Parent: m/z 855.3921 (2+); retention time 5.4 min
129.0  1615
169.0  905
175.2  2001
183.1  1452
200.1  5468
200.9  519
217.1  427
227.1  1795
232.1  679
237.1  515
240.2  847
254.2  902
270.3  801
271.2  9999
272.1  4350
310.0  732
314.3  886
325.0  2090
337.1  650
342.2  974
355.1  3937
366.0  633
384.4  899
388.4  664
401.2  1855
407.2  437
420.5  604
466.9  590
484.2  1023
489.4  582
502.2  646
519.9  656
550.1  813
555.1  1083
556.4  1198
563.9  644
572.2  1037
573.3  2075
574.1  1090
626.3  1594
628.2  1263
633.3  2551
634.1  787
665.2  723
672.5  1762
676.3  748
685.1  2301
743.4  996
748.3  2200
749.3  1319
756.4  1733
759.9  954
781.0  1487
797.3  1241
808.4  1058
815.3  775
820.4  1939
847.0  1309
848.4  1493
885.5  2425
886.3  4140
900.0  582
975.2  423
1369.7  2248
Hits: {"VSAM[Oxidation]DNTQVDGSASVGR": 0.90}
Monoisotopic mass: 1708.7686 Da
Error: +0.6 ppm
Explained intensity: 15%
Backbone bonds with an ion: 5 of 16
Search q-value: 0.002
Ions assigned:
129.0  1615 (unknown)
169.0  905 (b2-H2O)
175.2  2001 (y1)
183.1  1452 (unknown)
200.1  5468 (unknown)
200.9  519 (unknown)
217.1  427 (unknown)
227.1  1795 (unknown)
232.1  679 (y2)
237.1  515 (unknown)
240.2  847 (b3-H2O)
254.2  902 (unknown)
270.3  801 (unknown)
271.2  9999 (unknown)
272.1  4350 (unknown)
310.0  732 (unknown)
314.3  886 (y3-NH3)
325.0  2090 (unknown)
337.1  650 (unknown)
342.2  974 (unknown)
355.1  3937 (unknown)
366.0  633 (unknown)
384.4  899 (unknown)
388.4  664 (unknown)
401.2  1855 (y4-NH3)
407.2  437 (unknown)
420.5  604 (unknown)
466.9  590 (unknown)
484.2  1023 (unknown)
489.4  582 (y5)
502.2  646 (b5-H2O)
519.9  656 (unknown)
550.1  813 (unknown)
555.1  1083 (unknown)
556.4  1198 (unknown)
563.9  644 (unknown)
572.2  1037 (unknown)
573.3  2075 (unknown)
574.1  1090 (unknown)
626.3  1594 (unknown)
628.2  1263 (unknown)
633.3  2551 (y7)
634.1  787 (unknown)
665.2  723 (unknown)
672.5  1762 (unknown)
676.3  748 (unknown)
685.1  2301 (unknown)
743.4  996 (unknown)
748.3  2200 (y8)
749.3  1319 (y8 isotope)
756.4  1733 (unknown)
759.9  954 (unknown)
781.0  1487 (unknown)
797.3  1241 (unknown)
808.4  1058 (unknown)
815.3  775 (unknown)
820.4  1939 (unknown)
847.0  1309 (unknown)
848.4  1493 (unknown)
885.5  2425 (unknown)
886.3  4140 (unknown)
900.0  582 (unknown)
975.2  423 (unknown)
1369.7  2248 (unknown)

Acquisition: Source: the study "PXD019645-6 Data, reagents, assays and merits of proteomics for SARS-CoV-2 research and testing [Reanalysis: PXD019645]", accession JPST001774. Proteins were subjected to digestion with trypsin. The data come from Orbitrap Fusion Lumos. Fragment m/z values are accurate only to about 0.5.